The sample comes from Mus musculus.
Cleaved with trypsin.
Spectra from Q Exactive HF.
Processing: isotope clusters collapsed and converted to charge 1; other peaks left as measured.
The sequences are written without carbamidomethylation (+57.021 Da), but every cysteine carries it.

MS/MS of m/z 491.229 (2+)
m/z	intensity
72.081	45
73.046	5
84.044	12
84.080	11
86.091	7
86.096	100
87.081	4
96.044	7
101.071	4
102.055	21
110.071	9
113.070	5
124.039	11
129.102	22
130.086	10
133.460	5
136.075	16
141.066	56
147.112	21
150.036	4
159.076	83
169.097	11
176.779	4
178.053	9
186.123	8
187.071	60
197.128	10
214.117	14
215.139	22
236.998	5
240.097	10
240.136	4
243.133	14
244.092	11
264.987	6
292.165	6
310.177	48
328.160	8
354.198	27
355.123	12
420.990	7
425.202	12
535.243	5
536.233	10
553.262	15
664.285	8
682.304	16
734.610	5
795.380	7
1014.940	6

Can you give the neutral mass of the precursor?
980.443 Da, from (m/z − 1.00728) × 2.

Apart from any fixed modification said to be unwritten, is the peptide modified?
No.

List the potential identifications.
1. GELEQDYK (near certain, 99%)

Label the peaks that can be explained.
m/z 84.044: imm(E-H2O)
m/z 84.080: imm(K-NH3)
m/z 86.096: imm(L/I)
m/z 101.071: imm(Q)
m/z 102.055: imm(E)
m/z 129.102: y(1)-H2O
m/z 130.086: y(1)-NH3
m/z 136.075: imm(Y)
m/z 147.112: y(1)
m/z 159.076: a(2)
m/z 187.071: b(2)
m/z 215.139: int EL-CO
m/z 243.133: int EL
m/z 244.092: int QD
m/z 292.165: y(2)-H2O
m/z 310.177: y(2)
m/z 425.202: y(3)
m/z 536.233: y(4)-NH3
m/z 553.262: y(4)
m/z 682.304: y(5)
m/z 795.380: y(6)

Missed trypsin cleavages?
Missed cleavages: none.

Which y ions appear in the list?
y1, y2, y3, y4, y5 and y6.

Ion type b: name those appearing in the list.
b2.